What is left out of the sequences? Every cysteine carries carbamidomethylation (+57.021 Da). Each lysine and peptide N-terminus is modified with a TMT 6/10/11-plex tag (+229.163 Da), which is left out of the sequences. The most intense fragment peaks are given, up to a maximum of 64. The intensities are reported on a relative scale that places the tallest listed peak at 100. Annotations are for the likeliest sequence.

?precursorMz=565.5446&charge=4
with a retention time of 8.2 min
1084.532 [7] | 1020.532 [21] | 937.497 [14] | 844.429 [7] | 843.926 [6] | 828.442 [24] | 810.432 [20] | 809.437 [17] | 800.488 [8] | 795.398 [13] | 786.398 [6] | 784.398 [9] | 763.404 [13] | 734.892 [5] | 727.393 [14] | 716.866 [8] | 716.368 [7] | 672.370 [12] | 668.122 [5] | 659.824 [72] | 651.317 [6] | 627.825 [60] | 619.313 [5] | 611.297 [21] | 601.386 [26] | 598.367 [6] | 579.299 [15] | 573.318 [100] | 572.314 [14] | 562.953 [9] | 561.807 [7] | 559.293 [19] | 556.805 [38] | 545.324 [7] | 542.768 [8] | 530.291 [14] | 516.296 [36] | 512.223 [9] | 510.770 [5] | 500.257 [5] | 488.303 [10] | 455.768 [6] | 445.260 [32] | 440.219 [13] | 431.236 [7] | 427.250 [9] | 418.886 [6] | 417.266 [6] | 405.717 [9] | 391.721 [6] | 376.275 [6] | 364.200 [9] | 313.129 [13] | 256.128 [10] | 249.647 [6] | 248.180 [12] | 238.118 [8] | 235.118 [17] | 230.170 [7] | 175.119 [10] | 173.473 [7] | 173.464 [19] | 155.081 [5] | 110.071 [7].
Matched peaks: 175.119 -> y1; 431.236 -> y3; 559.293 -> y4; 809.437 -> y6; 937.497 -> y7; 1084.532 -> y8; 542.768 -> y8(2+); 611.297 -> y9(2+); 659.824 -> y10(2+); 440.219 -> y10(3+); 716.368 -> y11(2+); 795.398 -> y13(2+); 843.926 -> y14(2+); 562.953 -> y14(3+); 445.260 -> b3; 516.296 -> b4; 573.318 -> b5; 727.393 -> b7; 828.442 -> b8; 1020.532 -> y8-CH4SO; 510.770 -> y8-CH4SO(2+); 579.299 -> y9-CH4SO(2+); 627.825 -> y10-CH4SO(2+); 651.317 -> y10-NH3(2+); 763.404 -> y13-CH4SO(2+); 786.398 -> y13-H2O(2+); 427.250 -> b3-H2O; 810.432 -> b8-H2O; 716.866 -> b13-H2O(2+); 417.266 -> a3; 488.303 -> a4; 545.324 -> a5; 155.081 -> GP internal; 235.118 -> PH internal; 238.118 -> PGT-H2O internal; 256.128 -> PGT internal; 110.071 -> imm H; 230.170 -> cleaved tag; 844.429 -> y14(2+) isotope
Top candidate: GGTAGPGTLPHM[Oxidation]QHLQQQR
How sure: confident, 99%
Mods: oxidation on M12
Calculated mass: 2258.1541 Da
Share of listed intensity explained: 72%
Bonds covered: 14 of 18
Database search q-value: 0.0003
Protein: Uncharacterized protein (CTHT_0010920, G0S0R0)

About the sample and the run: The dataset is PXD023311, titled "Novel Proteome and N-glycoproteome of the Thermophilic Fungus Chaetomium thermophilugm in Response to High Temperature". The sample was sourced from Thermochaetoides thermophila. Sample details: strain: CGMCC 3.17990; material: mycelium; medium: CCM medium; time: 3 days growth; temperature: 30, 50 and 55 °C mixed in one TMT set; fraction: 13. Digestion protease: trypsin. The measurements used Q Exactive Plus as the mass spectrometer and HCD for fragmentation.